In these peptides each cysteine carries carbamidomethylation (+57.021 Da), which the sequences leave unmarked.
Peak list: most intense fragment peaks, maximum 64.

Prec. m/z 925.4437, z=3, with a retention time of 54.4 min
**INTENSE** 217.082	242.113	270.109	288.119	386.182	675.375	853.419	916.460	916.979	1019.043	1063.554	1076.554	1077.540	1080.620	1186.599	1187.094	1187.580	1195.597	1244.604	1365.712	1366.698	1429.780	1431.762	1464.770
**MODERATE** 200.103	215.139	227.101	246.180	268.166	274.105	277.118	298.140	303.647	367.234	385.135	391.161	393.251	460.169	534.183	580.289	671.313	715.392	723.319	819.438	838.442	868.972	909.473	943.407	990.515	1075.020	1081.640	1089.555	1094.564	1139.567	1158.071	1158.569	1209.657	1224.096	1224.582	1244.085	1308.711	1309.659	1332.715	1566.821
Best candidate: DATDGYDGGWVAHPGLVPIAMEEFVK, 0.99
Modifications: none
Formula: C126H184N30O39S
Monoisotopic mass: 2773.3058 Da
Precursor error: +1.3 ppm
Share of listed intensity explained: 45%
Bond coverage: 15 of 25
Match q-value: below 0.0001
Measured neutral mass: 2773.309 Da
Residues the ladder does not order: D1-T3, G9-W10, G15-V17, P18-I19, A20-E23, V25-K26
Fragment annotation: 246.180: y2; 268.166: internal-PGL; 270.109: b3-H2O; 274.105: internal-TDG; 288.119: b3; 367.234: internal-PGLV; 385.135: b4-H2O; 393.251: y3; 460.169: b5; 715.392: y13²⁺; 819.438: y15²⁺; 853.419: y7; 868.972: y16²⁺; 990.515: y18²⁺; 1019.043: y19²⁺; 1063.554: y9; 1076.554: y20²⁺; 1158.071: y21²⁺; 1158.569: y21²⁺+i; 1186.599: y22²⁺; 1187.094: y22²⁺+i; 1244.085: y23²⁺; 1332.715: y12; 1429.780: y13; 1566.821: y14

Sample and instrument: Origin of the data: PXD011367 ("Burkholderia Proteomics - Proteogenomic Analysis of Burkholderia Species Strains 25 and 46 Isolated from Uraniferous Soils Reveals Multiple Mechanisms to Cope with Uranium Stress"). Source species: Burkholderia sp. H5.7(2011). Sample details: strain: SRS-46; genome: SAMN08567954; material: cells; treatment: untreated (no uranium); dose: 0 µM uranium; time: 1 day; medium: 4 M medium with 0.04% yeast extract. Protease used: trypsin. Instrument of acquisition: Q Exactive.